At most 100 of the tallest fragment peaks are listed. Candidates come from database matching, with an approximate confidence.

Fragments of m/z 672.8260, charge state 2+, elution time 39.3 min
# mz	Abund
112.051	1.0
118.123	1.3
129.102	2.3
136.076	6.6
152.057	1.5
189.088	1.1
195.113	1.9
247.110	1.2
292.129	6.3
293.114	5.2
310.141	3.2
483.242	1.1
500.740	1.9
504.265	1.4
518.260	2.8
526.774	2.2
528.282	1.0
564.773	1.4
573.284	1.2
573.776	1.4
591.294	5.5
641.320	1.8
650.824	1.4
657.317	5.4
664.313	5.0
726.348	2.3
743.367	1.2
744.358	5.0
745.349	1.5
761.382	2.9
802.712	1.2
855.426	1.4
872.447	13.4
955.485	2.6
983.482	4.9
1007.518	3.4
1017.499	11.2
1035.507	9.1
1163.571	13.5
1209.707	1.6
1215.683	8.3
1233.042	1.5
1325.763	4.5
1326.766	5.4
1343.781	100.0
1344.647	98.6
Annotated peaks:
310.141	y2
528.282	b4
657.317	b5
744.358	b6
872.447	b7
1035.507	b8
518.260	b8++
1163.571	b9
292.129	y2-H2O
293.114	y2-NH3
726.348	b6-H2O
855.426	b7-NH3
1017.499	b8-H2O
573.284	b9-H2O++
573.776	b9-NH3++
1007.518	a8
664.313	precursor-NH3++
1344.647	precursor
136.076	imm(Y)
Candidate peptides:
  RELEESKYQY | confident, 99%
PTMs: none; Molecular formula: C59H89N15O21; Error: +1.3 ppm; Matched intensity: 55%; Bond coverage: 6 of 9; Source protein: AMP deaminase 3 (AMPD3, Q01432); Precursor neutral mass: 1343.637 Da

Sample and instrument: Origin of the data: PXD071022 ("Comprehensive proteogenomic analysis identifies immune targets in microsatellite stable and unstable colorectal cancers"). The sample was sourced from Homo sapiens. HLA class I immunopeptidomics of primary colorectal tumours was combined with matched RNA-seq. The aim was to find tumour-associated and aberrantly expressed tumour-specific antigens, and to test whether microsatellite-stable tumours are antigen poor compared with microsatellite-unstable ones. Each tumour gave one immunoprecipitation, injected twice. Sample conditions: material: primary tumor tissue (sigmoid colon); clinical group: colon adenocarcinoma; extract: HLA class I peptides (W6/32 immunoprecipitation). Digestion: none; peptides measured without protease treatment. These spectra were measured on Orbitrap Ascend.